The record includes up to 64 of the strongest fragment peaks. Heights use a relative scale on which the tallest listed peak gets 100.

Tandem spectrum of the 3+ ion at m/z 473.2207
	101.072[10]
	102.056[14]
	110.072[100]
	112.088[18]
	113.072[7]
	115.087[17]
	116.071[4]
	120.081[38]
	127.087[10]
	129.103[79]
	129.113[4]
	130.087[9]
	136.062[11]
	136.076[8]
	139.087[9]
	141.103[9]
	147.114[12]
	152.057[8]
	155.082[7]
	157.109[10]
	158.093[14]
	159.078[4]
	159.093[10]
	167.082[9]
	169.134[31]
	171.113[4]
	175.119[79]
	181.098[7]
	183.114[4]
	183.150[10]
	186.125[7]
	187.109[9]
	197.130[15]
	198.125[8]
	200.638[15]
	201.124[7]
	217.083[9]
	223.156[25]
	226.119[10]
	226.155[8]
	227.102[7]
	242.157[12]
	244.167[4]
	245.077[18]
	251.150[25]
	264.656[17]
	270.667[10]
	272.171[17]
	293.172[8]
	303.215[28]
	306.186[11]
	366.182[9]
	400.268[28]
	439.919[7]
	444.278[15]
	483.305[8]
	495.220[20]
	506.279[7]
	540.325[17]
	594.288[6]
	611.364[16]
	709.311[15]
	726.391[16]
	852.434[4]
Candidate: HLDEVDAGT(+79.97)PKR (confidence 0.99)
Formula: C56H93N18O23P | Calculated monoisotopic mass: 1416.6399 Da | Cleavages seen: 8 of 11 | Source protein: Chromo domain-containing protein (NCU06696, Q1K742)
Labelled peaks:
H immonium: 110.072
y1: 175.119
y3: 400.268
y2: 303.215
a2: 223.156
b2: 251.150
b4: 495.220
R-NH3 immonium: 112.088
DE internal: 245.077
y5-H3PO4: 540.325
y7-H3PO4: 726.391
y6-H3PO4: 611.364
b6: 709.311
y3^2+: 200.638
y1-NH3: 158.093
E immonium: 102.056
y4-H3PO4^2+: 242.157
y6-H3PO4^2+: 306.186
y1-H2O: 157.109
y5-H3PO4^2+: 270.667
DE-CO internal: 217.083
b3: 366.182
PK internal: 226.155
y4-H3PO4: 483.305
b5: 594.288
R immonium: 129.113

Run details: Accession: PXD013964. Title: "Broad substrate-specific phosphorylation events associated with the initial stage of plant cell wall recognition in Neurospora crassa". The sample material stems from Neurospora crassa. Enzyme: trypsin. Which instrument? Q Exactive.